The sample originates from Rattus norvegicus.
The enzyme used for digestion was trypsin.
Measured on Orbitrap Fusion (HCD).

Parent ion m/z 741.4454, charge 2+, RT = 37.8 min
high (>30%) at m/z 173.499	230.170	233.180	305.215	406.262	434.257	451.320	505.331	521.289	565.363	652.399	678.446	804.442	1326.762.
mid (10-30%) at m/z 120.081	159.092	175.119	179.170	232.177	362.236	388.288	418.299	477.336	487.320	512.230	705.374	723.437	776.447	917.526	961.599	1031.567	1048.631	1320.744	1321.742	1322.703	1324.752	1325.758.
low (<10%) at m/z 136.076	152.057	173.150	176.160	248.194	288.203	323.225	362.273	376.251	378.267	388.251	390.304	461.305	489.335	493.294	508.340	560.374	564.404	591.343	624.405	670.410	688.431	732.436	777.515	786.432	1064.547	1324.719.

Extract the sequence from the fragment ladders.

The precursor m/z of 741.4454 at charge 2+ translates to a neutral mass of 1480.876 Da.

From the C-terminus, the y series, with water plus one proton (19.018) as its origin:
y1 451.320: +432.302 = K(+304.21)
y2 565.363: +114.043 = N
y3 678.446: +113.083 = L/I
y4 777.515: +99.069 = V
y6 961.599: +184.084 = a gap that may be P + S (this step gives no order)
y7 1048.631: +87.032 = S
Beyond the last y ion, up to the whole peptide (MH+): 433.25 = E with the terminal +304.21

b ions: N-terminus first, starting mass one proton (1.007):
b1 434.257: +433.250 = E with the terminal +304.21
b2 521.289: +87.032 = S
b4 705.374: +184.085 = a gap that may be P + S (this step gives no order)
b5 804.442: +99.068 = V
b6 917.526: +113.084 = L/I
b7 1031.567: +114.041 = N
Taking water and the last b ion from MH+ leaves 432.31 = K(+304.21)

From these steps alone: (tmtpro)-ES(184.085 Da)VLNK(tmtpro). L stands for leucine or isoleucine, which have the same mass.

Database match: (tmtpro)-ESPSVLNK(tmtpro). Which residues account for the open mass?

184.085: PS, 184.085 by calculation
Calculated mass 1480.875 Da; observed 1480.876 Da.

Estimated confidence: almost certain
Fragment annotation: y1 at 451.320; y2 at 565.363; y3 at 678.446; y4 at 777.515; y6 at 961.599; y7 at 1048.631; b1 at 434.257; b2 at 521.289; b4 at 705.374; b5 at 804.442; b6 at 917.526; b7 at 1031.567; b5-H2O at 786.432; a1 at 406.262; a2 at 493.294; a5 at 776.447; precursor-H2O++ at 732.436; intact tag at 305.215